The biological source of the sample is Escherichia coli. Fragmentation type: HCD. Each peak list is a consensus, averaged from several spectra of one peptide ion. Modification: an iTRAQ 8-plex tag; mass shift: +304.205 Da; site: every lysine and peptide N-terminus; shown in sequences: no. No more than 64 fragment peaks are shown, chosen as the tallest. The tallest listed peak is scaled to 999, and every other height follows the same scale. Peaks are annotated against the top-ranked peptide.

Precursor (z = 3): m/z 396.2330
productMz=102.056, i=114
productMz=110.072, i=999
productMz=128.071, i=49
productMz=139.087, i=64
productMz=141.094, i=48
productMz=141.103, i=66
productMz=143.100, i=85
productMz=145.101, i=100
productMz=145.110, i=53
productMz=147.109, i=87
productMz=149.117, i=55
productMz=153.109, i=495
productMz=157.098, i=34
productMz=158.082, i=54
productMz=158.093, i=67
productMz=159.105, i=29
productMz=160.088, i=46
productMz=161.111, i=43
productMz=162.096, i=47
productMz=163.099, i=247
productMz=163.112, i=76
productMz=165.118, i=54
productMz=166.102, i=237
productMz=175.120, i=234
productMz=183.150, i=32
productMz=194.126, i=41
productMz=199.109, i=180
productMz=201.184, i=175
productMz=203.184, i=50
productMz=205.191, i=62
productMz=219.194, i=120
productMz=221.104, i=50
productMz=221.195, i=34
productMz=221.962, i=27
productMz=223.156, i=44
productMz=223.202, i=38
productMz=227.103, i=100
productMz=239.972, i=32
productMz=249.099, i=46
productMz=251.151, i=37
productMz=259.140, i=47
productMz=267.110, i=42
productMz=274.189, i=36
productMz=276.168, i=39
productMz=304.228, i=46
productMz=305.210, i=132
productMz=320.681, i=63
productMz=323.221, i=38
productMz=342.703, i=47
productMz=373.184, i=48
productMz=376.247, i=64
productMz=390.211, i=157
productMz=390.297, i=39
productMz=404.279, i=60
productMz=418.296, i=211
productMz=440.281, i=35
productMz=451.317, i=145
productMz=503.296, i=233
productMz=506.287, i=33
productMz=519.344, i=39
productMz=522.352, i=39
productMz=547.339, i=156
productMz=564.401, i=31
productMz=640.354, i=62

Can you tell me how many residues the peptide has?
Residues: 7.

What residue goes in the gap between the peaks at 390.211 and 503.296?
Peak-to-peak difference 113.085; matches leucine or isoleucine (L/I), residue mass 113.084.

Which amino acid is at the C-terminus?
The residue is arginine (R).

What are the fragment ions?
102.056 is E immonium; 110.072 is H immonium; 158.093 is y1-NH3; 175.120 is y1; 259.140 is y2-NH3; 276.168 is y2; 305.210 is tag ion; 320.681 is y5^2; 342.703 is b3^2; 373.184 is y3-NH3; 390.211 is y3; 418.296 is b1; 503.296 is y4; 519.344 is a2; 547.339 is b2; 640.354 is y5

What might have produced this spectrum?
{"LEHLNTR": "near certain, 99%"}

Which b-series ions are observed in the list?
b1, b2 and b3.